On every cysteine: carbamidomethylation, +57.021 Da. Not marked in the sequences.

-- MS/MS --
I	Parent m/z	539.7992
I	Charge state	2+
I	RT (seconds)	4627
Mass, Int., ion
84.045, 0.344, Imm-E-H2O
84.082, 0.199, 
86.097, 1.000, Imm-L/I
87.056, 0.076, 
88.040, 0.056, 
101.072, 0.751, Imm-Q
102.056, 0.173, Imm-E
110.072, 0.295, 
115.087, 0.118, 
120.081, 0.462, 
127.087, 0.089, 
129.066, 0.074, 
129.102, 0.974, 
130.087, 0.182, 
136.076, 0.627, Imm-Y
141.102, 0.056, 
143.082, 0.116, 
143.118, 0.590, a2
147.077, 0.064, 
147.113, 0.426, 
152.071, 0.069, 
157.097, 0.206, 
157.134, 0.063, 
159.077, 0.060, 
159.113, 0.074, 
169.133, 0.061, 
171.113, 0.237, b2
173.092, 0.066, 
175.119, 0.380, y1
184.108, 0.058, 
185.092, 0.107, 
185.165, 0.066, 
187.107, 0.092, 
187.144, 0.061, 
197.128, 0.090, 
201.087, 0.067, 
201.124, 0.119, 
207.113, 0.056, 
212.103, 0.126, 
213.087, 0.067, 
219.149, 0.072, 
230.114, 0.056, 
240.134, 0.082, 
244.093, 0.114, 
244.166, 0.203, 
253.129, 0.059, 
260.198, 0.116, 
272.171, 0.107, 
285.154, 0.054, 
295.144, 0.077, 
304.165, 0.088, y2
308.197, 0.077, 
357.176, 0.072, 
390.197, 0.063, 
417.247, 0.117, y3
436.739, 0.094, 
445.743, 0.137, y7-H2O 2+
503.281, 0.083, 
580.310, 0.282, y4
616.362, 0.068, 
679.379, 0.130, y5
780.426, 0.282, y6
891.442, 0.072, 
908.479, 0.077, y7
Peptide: GLQTVYLER
Confidence: very strong, 99%
Chemical formula: C48H79N13O15 | Mass error: +1.8 ppm | Bonds covered: 7 of 8 | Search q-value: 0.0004 | Taxon: Caenorhabditis elegans | Order not fixed by the main ion series: G1-L2

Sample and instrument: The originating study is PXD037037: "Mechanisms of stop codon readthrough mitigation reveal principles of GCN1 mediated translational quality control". The study's record names Caenorhabditis elegans and Homo sapiens. Proteins were subjected to digestion with trypsin. The instrument was Q Exactive HF, and the fragmentation method was HCD.